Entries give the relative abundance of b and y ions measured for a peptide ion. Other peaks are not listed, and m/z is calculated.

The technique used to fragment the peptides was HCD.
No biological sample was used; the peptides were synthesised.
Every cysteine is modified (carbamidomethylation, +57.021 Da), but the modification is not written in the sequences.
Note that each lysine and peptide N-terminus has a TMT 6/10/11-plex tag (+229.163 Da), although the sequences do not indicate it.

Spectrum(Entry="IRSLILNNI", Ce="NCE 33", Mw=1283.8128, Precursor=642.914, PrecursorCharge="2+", masses=np.array([246.14, 360.19, 406.78, 463.32, 520.34, 577.37, 812.56, 925.64, 1039.68]), heights=np.array([23, 8, 8, 23, 62, 100, 15, 23, 23]), label=["y2", "y3", "b5 2+", "b6 2+", "b7 2+", "b8 2+", "b5", "b6", "b7"])

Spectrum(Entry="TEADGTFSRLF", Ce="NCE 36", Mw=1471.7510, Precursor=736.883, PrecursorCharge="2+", masses=np.array([166.09, 279.17, 331.22, 435.27, 460.26, 522.30, 531.30, 597.80, 646.32, 654.34, 669.37, 703.35, 770.42, 804.39, 827.44, 942.47, 951.46, 1013.51, 1038.49, 1142.55]), heights=np.array([4, 7, 15, 3, 23, 6, 11, 45, 68, 7, 5, 16, 2, 38, 100, 8, 15, 18, 8, 13]), label=["y1", "y2", "b1", "y3", "b2", "y4", "b3", "b9 2+", "b4", "b10 2+", "y5", "b5", "y6", "b6", "y7", "y8", "b7", "y9", "b8", "y10"])

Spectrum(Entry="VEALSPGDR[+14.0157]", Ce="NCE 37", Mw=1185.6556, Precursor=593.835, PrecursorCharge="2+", masses=np.array([189.13, 304.16, 329.24, 458.24, 529.32, 545.27, 642.40, 658.35, 729.43, 858.43, 883.51, 998.54]), heights=np.array([100, 2, 28, 8, 29, 10, 27, 7, 33, 19, 2, 14]), label=["y1", "y2", "b1", "y4", "b3", "y5", "b4", "y6", "b5", "y8", "b7", "b8"])

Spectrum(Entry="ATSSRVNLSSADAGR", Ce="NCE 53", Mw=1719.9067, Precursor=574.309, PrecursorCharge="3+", masses=np.array([175.12, 232.14, 301.21, 303.18, 366.71, 402.26, 418.20, 473.27, 489.29, 529.81, 573.33, 576.32, 616.84, 663.31, 709.88, 776.39, 890.43, 989.50]), heights=np.array([65, 8, 25, 100, 5, 20, 6, 9, 16, 2, 3, 8, 1, 9, 2, 3, 2, 2]), label=["y1", "y2", "b1", "y3", "b5 2+", "b2", "y4", "b7 2+", "b3", "b8 2+", "b9 2+", "b4", "b10 2+", "y7", "b12 2+", "y8", "y9", "y10"])

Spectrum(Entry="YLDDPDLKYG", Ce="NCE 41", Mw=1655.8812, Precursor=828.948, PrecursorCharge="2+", masses=np.array([393.23, 506.32, 596.36, 621.34, 709.44, 709.90, 736.37, 824.47, 833.42, 921.52, 948.45, 1036.55, 1061.54, 1151.58, 1264.66]), heights=np.array([69, 22, 28, 63, 42, 3, 100, 5, 2, 47, 30, 5, 5, 2, 4]), label=["b1", "b2", "y3", "b3", "y4", "b8 2+", "b4", "y5", "b5", "y6", "b6", "y7", "b7", "y8", "y9"])

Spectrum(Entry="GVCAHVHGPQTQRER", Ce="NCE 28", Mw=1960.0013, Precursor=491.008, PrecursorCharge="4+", masses=np.array([175.12, 287.19, 304.16, 349.85, 370.19, 377.70, 386.26, 403.21, 424.89, 427.23, 448.90, 457.74, 486.25, 495.76, 524.27, 525.92, 546.29, 553.29, 554.78, 558.95, 588.32, 596.30, 604.32, 617.33, 636.83, 672.85, 708.37, 754.39, 788.38, 853.46, 914.48, 971.50]), heights=np.array([22, 2, 2, 1, 13, 52, 7, 4, 2, 7, 7, 11, 47, 6, 8, 2, 24, 3, 100, 1, 2, 8, 38, 43, 2, 7, 5, 13, 4, 7, 2, 2]), label=["y1", "b1", "y2", "b8 3+", "y9 3+", "b5 2+", "b2", "y10 3+", "b10 3+", "b6 2+", "y11 3+", "y7 2+", "y8 2+", "b7 2+", "b8 2+", "y13 3+", "b3", "b13 3+", "y9 2+", "y14 3+", "y4", "b14 3+", "y10 2+", "b4", "b10 2+", "y11 2+", "y12 2+", "b5", "y13 2+", "b6", "y7", "y8"])

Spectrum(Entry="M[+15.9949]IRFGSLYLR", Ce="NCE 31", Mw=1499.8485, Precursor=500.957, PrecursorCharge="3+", masses=np.array([175.12, 226.14, 282.68, 288.20, 323.70, 377.21, 425.74, 428.24, 451.27, 469.26, 490.29, 506.29, 525.80, 562.83, 564.35, 607.33, 651.38, 663.88, 708.40, 855.47]), heights=np.array([100, 3, 5, 10, 29, 17, 4, 3, 39, 7, 15, 14, 40, 28, 25, 85, 19, 42, 39, 26]), label=["y1", "y3 2+", "y4 2+", "y2", "b3 2+", "b1", "b5 2+", "y7 2+", "y3", "b6 2+", "b2", "y8 2+", "b7 2+", "y9 2+", "y4", "b8 2+", "y5", "b9 2+", "y6", "y7"])

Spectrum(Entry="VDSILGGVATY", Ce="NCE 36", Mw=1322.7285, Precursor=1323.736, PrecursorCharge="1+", masses=np.array([329.24, 444.27, 531.30, 644.38, 757.47, 814.49, 871.51, 970.58, 1041.61]), heights=np.array([15, 62, 100, 61, 35, 33, 69, 17, 11]), label=["b1", "b2", "b3", "b4", "b5", "b6", "b7", "b8", "b9"])